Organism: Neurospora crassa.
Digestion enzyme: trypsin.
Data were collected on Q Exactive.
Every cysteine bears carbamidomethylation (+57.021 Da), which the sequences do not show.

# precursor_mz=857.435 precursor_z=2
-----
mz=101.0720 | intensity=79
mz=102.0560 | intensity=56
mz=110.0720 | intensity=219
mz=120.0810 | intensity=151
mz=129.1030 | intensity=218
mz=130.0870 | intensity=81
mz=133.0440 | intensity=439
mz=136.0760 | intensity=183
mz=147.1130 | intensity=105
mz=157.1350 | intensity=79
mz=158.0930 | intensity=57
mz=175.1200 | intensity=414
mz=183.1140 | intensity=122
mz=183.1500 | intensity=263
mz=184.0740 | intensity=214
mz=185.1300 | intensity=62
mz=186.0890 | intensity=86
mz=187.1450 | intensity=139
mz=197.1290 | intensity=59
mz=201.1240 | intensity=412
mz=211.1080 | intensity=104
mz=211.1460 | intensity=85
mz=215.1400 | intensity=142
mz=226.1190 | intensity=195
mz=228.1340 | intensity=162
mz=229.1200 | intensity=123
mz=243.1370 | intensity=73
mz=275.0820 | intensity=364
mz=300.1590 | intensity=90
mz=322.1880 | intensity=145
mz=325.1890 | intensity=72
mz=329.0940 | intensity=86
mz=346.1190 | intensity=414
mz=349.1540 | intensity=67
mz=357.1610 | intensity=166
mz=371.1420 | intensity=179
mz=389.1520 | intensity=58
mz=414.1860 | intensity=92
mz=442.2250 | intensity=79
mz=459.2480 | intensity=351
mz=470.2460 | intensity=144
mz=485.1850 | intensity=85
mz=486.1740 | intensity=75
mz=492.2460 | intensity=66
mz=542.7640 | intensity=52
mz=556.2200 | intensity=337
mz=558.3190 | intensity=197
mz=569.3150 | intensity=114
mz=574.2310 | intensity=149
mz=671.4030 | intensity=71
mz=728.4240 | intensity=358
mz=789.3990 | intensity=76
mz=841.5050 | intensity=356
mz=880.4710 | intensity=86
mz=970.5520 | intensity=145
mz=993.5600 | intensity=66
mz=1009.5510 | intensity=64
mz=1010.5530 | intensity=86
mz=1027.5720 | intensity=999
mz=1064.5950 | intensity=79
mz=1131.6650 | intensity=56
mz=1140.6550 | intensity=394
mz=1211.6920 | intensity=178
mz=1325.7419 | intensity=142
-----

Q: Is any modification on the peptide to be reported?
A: No, there is none to report.

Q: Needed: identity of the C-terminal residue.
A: R, arginine.

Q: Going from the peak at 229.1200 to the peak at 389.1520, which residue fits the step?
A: Delta = 160.0320; match: cysteine (C) with carbamidomethylation (residue mass 160.0306).

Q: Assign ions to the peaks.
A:
y1 +R 175.12
y2 +F 322.19
y3 +H 459.25
y4 +V 558.32
y5 +L 671.40
y6 +G 728.42
y7 +L 841.51
y8 +E 970.55
y9 +G 1027.57
y10 +L 1140.66
y11 +A 1211.69
y12 +N 1325.74
b2 +EV 229.12
b3 +C 389.15
b5 +NA 574.23
y1-NH3 158.09
y3-NH3 442.23
y9-H2O 1009.55
y9-NH3 1010.55
b2-H2O 211.11
b3-H2O 371.14
b4-H2O 485.19
b4-NH3 486.17
b5-H2O 556.22
a1 102.06
a2 201.12
internal AL-CO 157.14
internal AL 185.13
internal NA 186.09
internal EL-CO 215.14
internal EL 243.14
internal CN 275.08
internal LGE 300.16
internal CNA 346.12
immonium H 110.07
immonium F 120.08
immonium C(cam) 133.04

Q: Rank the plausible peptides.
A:
  EVCNALGELGLVHFR [high]

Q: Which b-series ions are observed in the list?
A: b2, b3 and b5.

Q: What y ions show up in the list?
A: y1, y2, y3, y4, y5, y6, y7, y8, y9, y10, y11 and y12.